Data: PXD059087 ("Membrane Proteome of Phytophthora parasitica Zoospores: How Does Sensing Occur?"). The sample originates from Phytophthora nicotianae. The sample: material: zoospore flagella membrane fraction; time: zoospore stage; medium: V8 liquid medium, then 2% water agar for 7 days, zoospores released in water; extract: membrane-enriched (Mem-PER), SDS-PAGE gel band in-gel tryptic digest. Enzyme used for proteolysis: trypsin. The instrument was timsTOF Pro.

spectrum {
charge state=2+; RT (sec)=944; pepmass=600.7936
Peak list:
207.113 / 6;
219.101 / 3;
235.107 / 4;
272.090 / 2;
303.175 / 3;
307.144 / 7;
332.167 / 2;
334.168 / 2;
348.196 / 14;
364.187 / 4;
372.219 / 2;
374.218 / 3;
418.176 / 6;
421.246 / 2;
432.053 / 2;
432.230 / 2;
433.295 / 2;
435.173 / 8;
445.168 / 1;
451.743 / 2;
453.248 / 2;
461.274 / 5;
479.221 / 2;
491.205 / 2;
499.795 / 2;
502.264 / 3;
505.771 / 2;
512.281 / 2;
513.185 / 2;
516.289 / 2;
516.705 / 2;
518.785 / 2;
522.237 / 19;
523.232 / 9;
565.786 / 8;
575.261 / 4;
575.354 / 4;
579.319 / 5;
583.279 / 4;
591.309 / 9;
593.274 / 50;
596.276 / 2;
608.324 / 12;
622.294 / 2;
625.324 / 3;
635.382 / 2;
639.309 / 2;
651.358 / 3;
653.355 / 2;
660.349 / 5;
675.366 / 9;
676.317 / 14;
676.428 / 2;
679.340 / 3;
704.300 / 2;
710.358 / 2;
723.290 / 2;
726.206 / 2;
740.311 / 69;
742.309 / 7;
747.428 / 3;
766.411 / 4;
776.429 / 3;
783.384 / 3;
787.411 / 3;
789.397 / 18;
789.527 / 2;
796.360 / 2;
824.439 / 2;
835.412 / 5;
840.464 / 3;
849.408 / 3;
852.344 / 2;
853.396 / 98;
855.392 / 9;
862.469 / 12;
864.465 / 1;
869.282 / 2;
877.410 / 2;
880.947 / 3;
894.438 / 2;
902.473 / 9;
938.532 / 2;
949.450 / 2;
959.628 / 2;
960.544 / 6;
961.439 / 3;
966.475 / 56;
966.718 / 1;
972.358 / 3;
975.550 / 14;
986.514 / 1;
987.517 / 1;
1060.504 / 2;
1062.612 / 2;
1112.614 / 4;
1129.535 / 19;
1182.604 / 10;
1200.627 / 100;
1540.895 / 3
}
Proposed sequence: AYLLM[Oxidation]ASQC[Carbamidomethyl]K
P(correct): 99%
Also possible: none found
Mods: oxidation on M5 and carbamidomethylation on C9
Theoretical neutral mass: 1199.5679 Da
Error: +4.0 ppm
Neutral mass: 1199.573 Da
Matched peaks:
  853.396 y7
  740.311 y6
  966.475 y8
  593.274 y5
  1129.535 y9
  522.237 y4
  789.397 y7-CH4SO
  348.196 b3
  902.473 y8-CH4SO
  307.144 y2
  418.176 y3-NH3
  207.113 a2
  461.274 b4
  575.261 y5-H2O
  235.107 b2
  679.340 b6
  651.358 a6
  894.438 b8
  877.410 b8-NH3
  723.290 y6-NH3
  949.450 y8-NH3
  332.167 int. LM[Oxidation]A